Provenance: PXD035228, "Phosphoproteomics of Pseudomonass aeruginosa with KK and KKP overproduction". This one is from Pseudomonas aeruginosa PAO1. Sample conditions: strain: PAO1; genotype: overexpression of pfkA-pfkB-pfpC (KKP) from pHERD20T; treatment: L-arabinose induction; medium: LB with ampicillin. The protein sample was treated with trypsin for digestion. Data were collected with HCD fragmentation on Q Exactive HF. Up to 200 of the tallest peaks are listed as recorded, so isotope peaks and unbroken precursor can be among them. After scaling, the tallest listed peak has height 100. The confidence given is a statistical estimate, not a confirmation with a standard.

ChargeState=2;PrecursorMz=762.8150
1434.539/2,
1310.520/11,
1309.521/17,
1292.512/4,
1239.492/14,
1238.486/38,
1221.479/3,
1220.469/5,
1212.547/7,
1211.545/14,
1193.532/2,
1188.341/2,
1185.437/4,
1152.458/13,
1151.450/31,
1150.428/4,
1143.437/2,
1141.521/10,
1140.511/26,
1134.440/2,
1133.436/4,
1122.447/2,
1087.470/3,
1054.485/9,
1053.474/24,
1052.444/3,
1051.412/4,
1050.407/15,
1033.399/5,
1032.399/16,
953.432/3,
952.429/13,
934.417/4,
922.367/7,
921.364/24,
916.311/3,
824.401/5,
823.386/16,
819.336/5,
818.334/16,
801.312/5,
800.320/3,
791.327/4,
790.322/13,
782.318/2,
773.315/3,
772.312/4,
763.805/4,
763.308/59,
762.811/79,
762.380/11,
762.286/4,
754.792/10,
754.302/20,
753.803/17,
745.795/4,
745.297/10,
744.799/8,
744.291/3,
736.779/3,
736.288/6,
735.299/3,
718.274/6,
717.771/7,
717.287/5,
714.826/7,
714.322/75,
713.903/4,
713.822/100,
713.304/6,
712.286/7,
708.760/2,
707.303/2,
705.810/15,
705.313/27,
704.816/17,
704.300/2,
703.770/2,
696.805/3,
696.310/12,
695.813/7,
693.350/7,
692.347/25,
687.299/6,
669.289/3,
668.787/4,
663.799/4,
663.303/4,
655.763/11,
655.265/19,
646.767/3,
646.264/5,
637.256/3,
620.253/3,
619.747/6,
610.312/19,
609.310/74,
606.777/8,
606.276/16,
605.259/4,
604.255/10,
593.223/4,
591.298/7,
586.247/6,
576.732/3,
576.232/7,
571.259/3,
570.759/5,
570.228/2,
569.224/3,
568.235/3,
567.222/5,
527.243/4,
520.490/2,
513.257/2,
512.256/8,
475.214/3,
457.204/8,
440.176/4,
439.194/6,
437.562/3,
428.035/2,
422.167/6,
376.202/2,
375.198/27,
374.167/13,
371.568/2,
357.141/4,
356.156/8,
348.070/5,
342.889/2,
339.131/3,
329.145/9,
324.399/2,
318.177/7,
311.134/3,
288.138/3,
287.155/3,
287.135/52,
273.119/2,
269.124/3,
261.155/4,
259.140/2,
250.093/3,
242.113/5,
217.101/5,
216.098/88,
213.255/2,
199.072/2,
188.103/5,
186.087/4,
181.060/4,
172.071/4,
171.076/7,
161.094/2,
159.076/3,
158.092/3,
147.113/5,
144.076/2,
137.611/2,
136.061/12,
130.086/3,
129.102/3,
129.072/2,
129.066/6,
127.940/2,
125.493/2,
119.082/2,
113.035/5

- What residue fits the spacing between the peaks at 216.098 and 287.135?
  Delta = 71.037; match: alanine (A) (residue mass 71.037).

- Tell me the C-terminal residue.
  Lysine, K.

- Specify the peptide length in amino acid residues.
  Residues: 14.

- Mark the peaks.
  147.113 y1; 261.155 y2; 318.177 y3; 375.198 y4; 512.256 y5; 609.310 y6; 790.322 y7; 921.364 y8; 1050.407 y9; 1151.450 y10; 576.232 y10^2; 1238.486 y11; 619.747 y11^2; 1309.521 y12; 655.265 y12^2; 712.286 y13^2; 216.098 b2; 287.135 b3; 374.167 b4; 475.214 b5; 604.255 b6; 735.299 b7; 916.311 b8; 1150.428 b10; 129.102 y1-H2O; 130.086 y1-NH3; 692.347 y7-H3PO4; 772.312 y7-H2O; 823.386 y8-H3PO4; 952.429 y9-H3PO4; 1032.399 y9-H2O; 1053.474 y10-H3PO4; 1133.436 y10-H2O; 527.243 y10-H3PO4^2; 567.222 y10-H2O^2; 1140.511 y11-H3PO4; 1220.469 y11-H2O; 570.759 y11-H3PO4^2; 1211.545 y12-H3PO4; 606.276 y12-H3PO4^2; 646.264 y12-H2O^2; 663.303 y13-H3PO4^2; 703.770 y13-NH3^2; 199.072 b2-NH3; 269.124 b3-H2O; 356.156 b4-H2O; 357.141 b4-NH3; 457.204 b5-H2O; 586.247 b6-H2O; 717.287 b7-H2O; 818.334 b8-H3PO4; 1052.444 b10-H3PO4; 188.103 a2; 259.140 a3; 707.303 a7; 713.822 prec-H3PO4^2; 753.803 prec-H2O^2; 754.302 prec-NH3^2; 762.811 prec^2; 144.076 GN-CO internal; 158.092 NA-CO internal; 159.076 AS internal; 172.071 GN internal; 186.087 NA internal; 273.119 NAS internal; 217.101 b2 M+1; 288.138 b3 M+1; 376.202 y4 M+1; 513.257 y5 M+1; 571.259 y11-H3PO4^2 M+1; 576.732 y10^2 M+1; 605.259 b6 M+1; 606.777 y12-H3PO4^2 M+1; 610.312 y6 M+1; 620.253 y11^2 M+1; 646.767 y12-H2O^2 M+1; 655.763 y12^2 M+1; 663.799 y13-H3PO4^2 M+1; 693.350 y7-H3PO4 M+1; 714.322 prec-H3PO4^2 M+1; 714.826 prec-H3PO4^2 M+2; 763.308 prec^2 M+1; 763.805 prec^2 M+2; 773.315 y7-H2O M+1; 791.327 y7 M+1; 819.336 b8-H3PO4 M+1; 922.367 y8 M+1; 953.432 y9-H3PO4 M+1; 1033.399 y9-H2O M+1; 1051.412 y9 M+1; 1054.485 y10-H3PO4 M+1; 1134.440 y10-H2O M+1; 1141.521 y11-H3PO4 M+1; 1152.458 y10 M+1; 1212.547 y12-H3PO4 M+1; 1221.479 y11-H2O M+1; 1239.492 y11 M+1; 1310.520 y12 M+1

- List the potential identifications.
    TNASTEMT[+79.9663]PHGGNK, 99%